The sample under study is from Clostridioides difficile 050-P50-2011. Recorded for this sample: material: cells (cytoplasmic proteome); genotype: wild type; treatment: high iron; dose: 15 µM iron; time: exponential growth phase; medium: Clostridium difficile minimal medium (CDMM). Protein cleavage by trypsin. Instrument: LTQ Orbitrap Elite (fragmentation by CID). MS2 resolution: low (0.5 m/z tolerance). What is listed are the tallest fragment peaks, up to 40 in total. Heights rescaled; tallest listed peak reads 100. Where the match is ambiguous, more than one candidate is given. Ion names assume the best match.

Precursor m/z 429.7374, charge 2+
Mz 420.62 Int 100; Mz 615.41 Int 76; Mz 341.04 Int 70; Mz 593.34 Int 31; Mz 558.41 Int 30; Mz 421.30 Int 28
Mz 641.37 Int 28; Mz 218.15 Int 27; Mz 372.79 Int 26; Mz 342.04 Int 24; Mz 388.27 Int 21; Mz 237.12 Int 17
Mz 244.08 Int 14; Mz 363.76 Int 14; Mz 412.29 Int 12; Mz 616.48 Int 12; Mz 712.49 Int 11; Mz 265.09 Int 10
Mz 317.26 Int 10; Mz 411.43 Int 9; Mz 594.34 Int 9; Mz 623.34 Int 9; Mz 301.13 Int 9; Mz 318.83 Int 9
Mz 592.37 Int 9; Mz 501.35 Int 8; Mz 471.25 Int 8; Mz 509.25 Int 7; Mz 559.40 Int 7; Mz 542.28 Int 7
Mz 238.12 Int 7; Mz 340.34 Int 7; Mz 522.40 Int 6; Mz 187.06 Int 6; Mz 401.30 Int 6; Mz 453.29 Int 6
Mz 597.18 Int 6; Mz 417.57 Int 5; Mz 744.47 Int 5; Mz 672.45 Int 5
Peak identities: 218.15 [y2] | 244.08 [b3] | 301.13 [b4] | 317.26 [y3] | 372.79 [y8^2+] | 388.27 [y4] | 401.30 [y9^2+] | 420.62 [precursor-H2O^2+] | 453.29 [b6-H2O] | 471.25 [b6] | 501.35 [y5] | 542.28 [b7] | 558.41 [y6] | 559.40 [y6 iso1] | 615.41 [y7] | 616.48 [y7 iso1] | 623.34 [b8-H2O] | 641.37 [b8] | 712.49 [b9] | 744.47 [y8]
Assignment: GGEGGIAVAK (almost certain, 99%)
Precursor error: -0.5 ppm; Share of listed intensity explained: 59%; Backbone bonds with an ion: 9 of 9; Protein match: Formate--tetrahydrofolate ligase (fhs, Q189R2); Protein positions: 414-423; Neutral mass: 857.460 Da; Order not shown by the fragments: none